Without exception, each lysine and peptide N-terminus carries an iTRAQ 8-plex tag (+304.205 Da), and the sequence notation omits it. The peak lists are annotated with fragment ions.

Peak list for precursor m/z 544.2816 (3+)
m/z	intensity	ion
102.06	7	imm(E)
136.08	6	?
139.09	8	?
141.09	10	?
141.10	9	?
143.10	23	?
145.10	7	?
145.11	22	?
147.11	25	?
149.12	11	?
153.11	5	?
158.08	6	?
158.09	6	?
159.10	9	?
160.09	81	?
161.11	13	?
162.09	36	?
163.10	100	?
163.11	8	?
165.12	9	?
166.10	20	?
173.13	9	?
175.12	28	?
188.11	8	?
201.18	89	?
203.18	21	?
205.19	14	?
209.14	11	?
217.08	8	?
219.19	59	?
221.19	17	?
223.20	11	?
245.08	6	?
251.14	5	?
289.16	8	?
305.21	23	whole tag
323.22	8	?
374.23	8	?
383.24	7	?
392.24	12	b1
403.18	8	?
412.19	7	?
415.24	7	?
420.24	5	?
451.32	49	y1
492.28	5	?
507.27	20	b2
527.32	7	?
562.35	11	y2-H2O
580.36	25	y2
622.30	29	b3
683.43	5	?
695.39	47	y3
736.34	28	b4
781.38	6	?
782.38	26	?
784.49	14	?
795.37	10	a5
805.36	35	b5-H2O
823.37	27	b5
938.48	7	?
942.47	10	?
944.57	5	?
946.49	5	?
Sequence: SDDNSIDEK (confidence 0.99)
Mods: only the fixed ones; Elemental formula: C53[13C]14H111N17[15N]2O27; Mass error: -4.7 ppm; Matched intensity: 28%; From protein: Serine--tRNA ligase, cytoplasmic (A0A3Q1EGF7)

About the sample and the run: organism=Acanthochromis polyacanthus. Conditions of this sample: material: whole brain; time: juvenile, 5 weeks old; extract: protein, tryptic peptides, SCX fractionated; mixed channels: control and elevated CO2 (short-term, long-term, inter-generational) for sensitive and tolerant parental phenotypes. Proteolysis was carried out with trypsin. Instrument = Q Exactive HF.